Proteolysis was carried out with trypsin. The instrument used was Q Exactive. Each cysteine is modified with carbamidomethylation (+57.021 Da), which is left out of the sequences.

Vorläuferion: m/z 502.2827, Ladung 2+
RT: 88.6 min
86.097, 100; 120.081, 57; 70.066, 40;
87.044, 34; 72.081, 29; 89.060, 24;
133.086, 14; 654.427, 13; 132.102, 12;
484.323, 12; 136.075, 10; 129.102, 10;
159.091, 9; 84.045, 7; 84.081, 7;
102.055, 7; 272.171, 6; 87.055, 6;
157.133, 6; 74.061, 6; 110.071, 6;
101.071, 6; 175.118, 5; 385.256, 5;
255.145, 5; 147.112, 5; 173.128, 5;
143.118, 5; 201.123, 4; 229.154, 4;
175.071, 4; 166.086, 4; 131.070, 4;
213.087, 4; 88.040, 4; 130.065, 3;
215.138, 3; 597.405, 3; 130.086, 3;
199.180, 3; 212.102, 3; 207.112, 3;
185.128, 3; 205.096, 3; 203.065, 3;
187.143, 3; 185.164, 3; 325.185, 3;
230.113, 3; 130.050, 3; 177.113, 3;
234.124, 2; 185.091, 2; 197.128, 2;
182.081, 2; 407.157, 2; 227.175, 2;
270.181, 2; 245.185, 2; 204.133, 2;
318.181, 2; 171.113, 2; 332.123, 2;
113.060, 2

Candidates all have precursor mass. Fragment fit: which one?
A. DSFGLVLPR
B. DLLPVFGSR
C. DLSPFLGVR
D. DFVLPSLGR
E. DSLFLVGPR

A, that is, DSFGLVLPR. b and y ions matched: 8 for A, 1 for B, 1 for C, 1 for D and 3 for E.

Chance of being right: 99%
Fragment ions: 70.066 (imm. P), 72.081 (imm. V), 86.097 (imm. L/I), 88.040 (a1), 120.081 (imm. F), 143.118 (internal-GL-28), 171.113 (internal-GL), 175.071 (a2), 175.118 (y1), 203.065 (b2), 205.096 (internal-FG), 255.145 (y2-17), 270.181 (internal-GLV), 272.171 (y2), 318.181 (internal-FGL), 332.123 (b3-18), 385.256 (y3), 407.157 (b4), 484.323 (y4), 597.405 (y5), 654.427 (y6)